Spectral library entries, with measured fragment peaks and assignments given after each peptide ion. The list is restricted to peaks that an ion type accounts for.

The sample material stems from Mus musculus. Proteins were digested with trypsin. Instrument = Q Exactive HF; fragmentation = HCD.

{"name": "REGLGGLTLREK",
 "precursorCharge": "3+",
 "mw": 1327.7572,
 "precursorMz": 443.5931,
 "MZ": [102.055, 129.103, 130.086, 147.113, 257.143, 314.692, 323.698, 343.172, 371.239, 380.239, 428.258, 437.257, 437.591, 456.258, 513.279, 527.318, 542.305, 545.339, 570.299, 577.835, 591.828, 592.329, 628.373, 629.362, 646.388, 655.391, 666.362, 683.384, 816.493],
 "I": [6, 22, 16, 18, 5, 4, 14, 20, 5, 7, 10, 6, 12, 11, 19, 6, 15, 33, 100, 6, 6, 6, 6, 7, 85, 19, 7, 18, 5],
 "label": ["imm. E", "y1-H2O", "y1-NH3", "y1", "b5^2", "y5-H2O^2", "y5^2", "b3", "y6-H2O^2", "y6^2", "y8-H2O^2", "y8^2", "prec-H2O^3", "b4", "b5", "b10^2", "a6", "y4", "b6", "y11-H2O^2", "b11^2", "b11^2 13C", "y5-H2O", "y5-NH3", "y5", "a7", "b7-NH3", "b7", "y7"]}
Conf.: firm

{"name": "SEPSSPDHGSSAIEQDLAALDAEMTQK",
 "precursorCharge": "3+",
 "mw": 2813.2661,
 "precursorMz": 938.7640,
 "MZ": [101.071, 110.071, 129.102, 130.086, 147.113, 185.092, 185.128, 189.087, 217.081, 243.134, 244.093, 258.146, 275.171, 355.124, 357.176, 371.191, 373.135, 376.220, 486.219, 507.257, 530.259, 636.300, 707.340, 803.831, 812.839, 822.365, 869.388, 917.443, 935.447, 1006.487, 1077.525, 1139.470, 1190.609, 1252.546, 1381.587],
 "I": [10, 10, 15, 14, 23, 9, 8, 26, 27, 8, 15, 11, 11, 26, 8, 9, 17, 33, 10, 22, 11, 18, 30, 10, 27, 72, 13, 12, 67, 100, 78, 17, 21, 31, 15],
 "label": ["imm. Q", "imm. H", "y1-H2O", "y1-NH3", "y1", "int PS", "int AI", "a2", "b2", "int IE", "int QD", "y2-NH3", "y2", "int EQD-H2O", "int QDL", "int IEQ", "int EQD", "y3", "int IEQD", "y4", "y10-H2O^2", "y5", "y6", "b16-H2O^2", "b16^2", "y7", "b17^2", "y17^2", "y8", "y9", "y10", "b12", "y11", "b13", "b14"]}
Conf.: firm

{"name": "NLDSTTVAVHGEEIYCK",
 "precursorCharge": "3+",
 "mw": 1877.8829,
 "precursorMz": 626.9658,
 "MZ": [110.072, 129.102, 130.086, 136.076, 147.113, 183.113, 200.139, 201.123, 211.108, 228.134, 250.122, 326.134, 413.185, 489.722, 526.266, 566.255, 574.775, 624.305, 674.831, 768.871, 826.384, 841.377, 978.435, 1077.509, 1148.539],
 "I": [10, 16, 8, 18, 20, 26, 100, 8, 6, 26, 15, 5, 15, 13, 5, 5, 8, 6, 9, 7, 14, 21, 31, 16, 19],
 "label": ["imm. H", "y1-H2O", "y1-NH3", "imm. Y", "y1", "int TV-H2O", "a2", "int TV", "b2-NH3", "b2", "y2", "b3-NH3", "y3", "y8^2", "y4", "y10-NH3^2", "y10^2", "y11^2", "y12^2", "y14^2", "y15^2", "y7", "y8", "y9", "y10"]}
Conf.: firm